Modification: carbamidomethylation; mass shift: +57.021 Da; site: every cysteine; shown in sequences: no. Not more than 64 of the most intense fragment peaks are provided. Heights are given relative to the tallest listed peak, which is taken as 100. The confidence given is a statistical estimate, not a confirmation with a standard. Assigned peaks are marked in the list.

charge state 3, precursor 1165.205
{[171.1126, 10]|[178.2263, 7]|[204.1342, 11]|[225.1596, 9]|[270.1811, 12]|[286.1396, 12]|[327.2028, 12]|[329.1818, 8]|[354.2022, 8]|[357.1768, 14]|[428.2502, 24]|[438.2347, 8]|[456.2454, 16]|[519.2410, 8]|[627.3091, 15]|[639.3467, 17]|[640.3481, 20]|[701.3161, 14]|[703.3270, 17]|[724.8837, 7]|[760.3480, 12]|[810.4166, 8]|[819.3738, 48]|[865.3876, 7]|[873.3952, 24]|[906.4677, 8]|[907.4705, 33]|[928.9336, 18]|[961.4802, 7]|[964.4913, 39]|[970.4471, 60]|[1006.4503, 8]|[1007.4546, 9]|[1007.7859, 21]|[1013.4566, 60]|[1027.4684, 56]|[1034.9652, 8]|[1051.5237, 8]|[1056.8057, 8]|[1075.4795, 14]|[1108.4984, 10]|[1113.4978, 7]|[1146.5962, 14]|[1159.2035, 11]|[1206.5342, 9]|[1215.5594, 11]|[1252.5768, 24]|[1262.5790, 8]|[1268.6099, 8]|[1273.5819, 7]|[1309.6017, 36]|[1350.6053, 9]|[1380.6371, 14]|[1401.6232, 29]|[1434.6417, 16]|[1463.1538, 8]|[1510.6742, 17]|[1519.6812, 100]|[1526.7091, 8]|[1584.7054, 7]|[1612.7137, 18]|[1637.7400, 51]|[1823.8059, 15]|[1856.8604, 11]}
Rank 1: no peptide assigned

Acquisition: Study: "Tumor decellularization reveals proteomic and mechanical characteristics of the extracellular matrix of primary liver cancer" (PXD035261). Species of origin: Homo sapiens. Digestion of the proteins employed trypsin. Peptides were fragmented with HCD and the spectra were recorded on Orbitrap Fusion Lumos.